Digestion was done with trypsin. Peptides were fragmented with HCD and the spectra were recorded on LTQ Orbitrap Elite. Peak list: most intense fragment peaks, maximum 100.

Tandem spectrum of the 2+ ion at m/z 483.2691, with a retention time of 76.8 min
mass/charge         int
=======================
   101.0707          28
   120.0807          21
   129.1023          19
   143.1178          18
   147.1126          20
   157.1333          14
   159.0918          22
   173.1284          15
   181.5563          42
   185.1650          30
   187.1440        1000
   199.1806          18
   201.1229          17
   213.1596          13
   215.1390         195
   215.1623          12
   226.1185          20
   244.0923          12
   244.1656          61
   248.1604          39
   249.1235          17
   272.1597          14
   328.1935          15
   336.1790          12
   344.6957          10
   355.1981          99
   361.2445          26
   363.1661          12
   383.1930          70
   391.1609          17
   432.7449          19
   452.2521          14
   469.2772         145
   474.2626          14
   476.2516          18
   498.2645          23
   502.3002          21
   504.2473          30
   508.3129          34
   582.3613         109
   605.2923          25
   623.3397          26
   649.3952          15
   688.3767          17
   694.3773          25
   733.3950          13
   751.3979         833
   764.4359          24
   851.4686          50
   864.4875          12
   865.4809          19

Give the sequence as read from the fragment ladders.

A neutral mass of 964.524 Da follows from the precursor at m/z 483.2691 with charge 2+.

y fragments, read from the C-terminus, starting with one water and one proton (19.018):
y1 147.1126: +128.0948 = K
y2 248.1604: +101.0478 = T
y3 361.2445: +113.0841 = L/I
y4 508.3129: +147.0684 = F
y5 623.3397: +115.0268 = D
y6 694.3773: +71.0376 = A
y7 751.3979: +57.0206 = G
y8 864.4875: +113.0896 = L/I
Taking the last y ion from MH+ leaves 101.04 = T

b series from the N-terminal end, starting value H+ (1.007):
b2 215.1390: +214.1317 = maybe L/I + T; order not shown
b3 272.1597: +57.0207 = G
b(n) 605.2923: +333.1326 = maybe F + W, or M(+15.99) + W; order not shown
Last b ion to MH+ minus water: 342.23 = residues not identified by this step

With a calculated mass of 964.523 Da, TIGADFLTK is the matched peptide. These steps cannot tell L from I.

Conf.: 0.99
Matched peaks: 187.1440: a2; 751.3979: y7; 215.1390: b2; 244.1656: a3; 248.1604: y2; 508.3129: y4; 623.3397: y5; 361.2445: y3; 694.3773: y6; 605.2923: b6; 120.0807: F immonium; 147.1126: y1; 432.7449: y8^2; 129.1023: y1-H2O; 391.1609: internal GADF; 474.2626: precursor-H2O^2; 272.1597: b3; 733.3950: y7-H2O; 864.4875: y8; 244.0923: internal GAD